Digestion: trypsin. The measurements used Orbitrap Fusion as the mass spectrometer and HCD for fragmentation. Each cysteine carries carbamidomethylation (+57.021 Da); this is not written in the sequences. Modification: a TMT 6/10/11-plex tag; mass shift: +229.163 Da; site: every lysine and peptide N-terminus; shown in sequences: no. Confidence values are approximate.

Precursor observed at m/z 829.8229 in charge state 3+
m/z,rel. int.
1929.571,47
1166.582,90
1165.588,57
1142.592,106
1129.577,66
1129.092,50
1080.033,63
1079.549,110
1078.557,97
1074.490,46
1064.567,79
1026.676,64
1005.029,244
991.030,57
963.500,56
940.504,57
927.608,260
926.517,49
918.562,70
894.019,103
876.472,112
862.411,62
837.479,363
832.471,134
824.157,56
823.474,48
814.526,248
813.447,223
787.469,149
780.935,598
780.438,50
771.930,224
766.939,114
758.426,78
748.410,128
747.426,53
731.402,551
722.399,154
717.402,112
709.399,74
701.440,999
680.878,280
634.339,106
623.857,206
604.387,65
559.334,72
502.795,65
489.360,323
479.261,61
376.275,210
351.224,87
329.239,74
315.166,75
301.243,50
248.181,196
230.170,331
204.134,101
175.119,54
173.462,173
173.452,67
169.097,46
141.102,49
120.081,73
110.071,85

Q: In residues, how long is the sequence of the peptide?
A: Residue count: 16.

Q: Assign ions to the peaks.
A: y1+ +K = 376.275, y2+ +I = 489.360, y3+ +D = 604.387, y4+ +P = 701.440, y4++ = 351.224, y5+ +I = 814.526, y6+ +I = 927.608, y7+ +V = 1026.676, b5++ = 502.795, b6++ +L = 559.334, b7++ +E = 623.857, b8++ +N = 680.878, b9++ +T = 731.402, b10++ +V = 780.935, b11++ +I = 837.479, b12++ +I = 894.019, b9-H2O++ = 722.399, b10-H2O++ = 771.930, precursor-NH3+++ = 824.157, int NTV = 315.166, cleaved tag = 230.170

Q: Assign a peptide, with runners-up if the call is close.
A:
#1 SKSENLENTVIIPDIK [near certain]

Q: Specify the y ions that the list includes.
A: y1, y2, y3, y4, y5, y6 and y7.